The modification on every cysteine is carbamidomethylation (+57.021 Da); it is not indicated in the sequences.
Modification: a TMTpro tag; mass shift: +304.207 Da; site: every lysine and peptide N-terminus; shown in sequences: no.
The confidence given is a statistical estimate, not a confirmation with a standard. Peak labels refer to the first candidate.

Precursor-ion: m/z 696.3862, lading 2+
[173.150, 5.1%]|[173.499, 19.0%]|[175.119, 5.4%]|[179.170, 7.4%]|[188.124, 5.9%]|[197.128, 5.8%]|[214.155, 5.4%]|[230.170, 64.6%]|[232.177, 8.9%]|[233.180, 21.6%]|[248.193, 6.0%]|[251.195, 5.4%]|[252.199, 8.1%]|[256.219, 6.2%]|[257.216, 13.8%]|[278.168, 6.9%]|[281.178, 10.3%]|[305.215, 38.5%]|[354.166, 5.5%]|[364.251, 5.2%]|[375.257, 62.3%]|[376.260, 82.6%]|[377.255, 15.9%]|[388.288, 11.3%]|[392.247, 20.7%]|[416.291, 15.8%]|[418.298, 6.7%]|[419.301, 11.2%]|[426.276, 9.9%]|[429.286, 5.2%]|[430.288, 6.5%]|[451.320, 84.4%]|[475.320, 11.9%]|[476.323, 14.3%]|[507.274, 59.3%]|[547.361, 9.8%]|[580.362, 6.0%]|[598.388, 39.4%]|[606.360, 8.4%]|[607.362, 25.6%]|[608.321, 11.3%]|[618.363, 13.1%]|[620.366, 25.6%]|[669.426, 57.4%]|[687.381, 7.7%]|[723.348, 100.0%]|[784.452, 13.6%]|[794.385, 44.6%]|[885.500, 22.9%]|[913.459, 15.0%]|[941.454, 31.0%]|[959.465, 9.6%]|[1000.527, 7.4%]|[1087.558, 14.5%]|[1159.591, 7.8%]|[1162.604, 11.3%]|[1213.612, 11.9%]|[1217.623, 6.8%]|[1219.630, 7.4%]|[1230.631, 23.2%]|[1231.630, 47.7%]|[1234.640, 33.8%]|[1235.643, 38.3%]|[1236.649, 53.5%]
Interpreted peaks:
* 451.320 = y1
* 598.388 = y2
* 669.426 = y3
* 784.452 = y4
* 885.500 = y5
* 1000.527 = y6
* 392.247 = b1
* 507.274 = b2
* 608.321 = b3
* 723.348 = b4
* 794.385 = b5
* 941.454 = b6
* 364.251 = a1
* 913.459 = a6
* 687.381 = precursor-H2O 2+
* 305.215 = cleaved tag
Best match: SDTDAFK
Conf.: 99%
Other contenders: none found
Molecular formula: C49[13C]14H100N10[15N]4O20; Theoretical neutral mass: 1390.7589 Da; Precursor mass error: -0.8 ppm; Explained intensity: 41%; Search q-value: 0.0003; From protein: Carnitine O-palmitoyltransferase 2, mitochondrial (Cpt2, P18886); Position in protein: 183-189; Organism: Rattus norvegicus

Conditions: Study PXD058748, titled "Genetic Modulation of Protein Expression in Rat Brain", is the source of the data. Source organism: Rattus norvegicus. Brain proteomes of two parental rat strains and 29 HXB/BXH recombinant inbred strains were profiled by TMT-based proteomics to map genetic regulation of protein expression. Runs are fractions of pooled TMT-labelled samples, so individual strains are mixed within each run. Sample conditions: material: whole brain. For digestion, trypsin was used. Fragmentation was carried out by HCD, with Orbitrap Fusion as the instrument.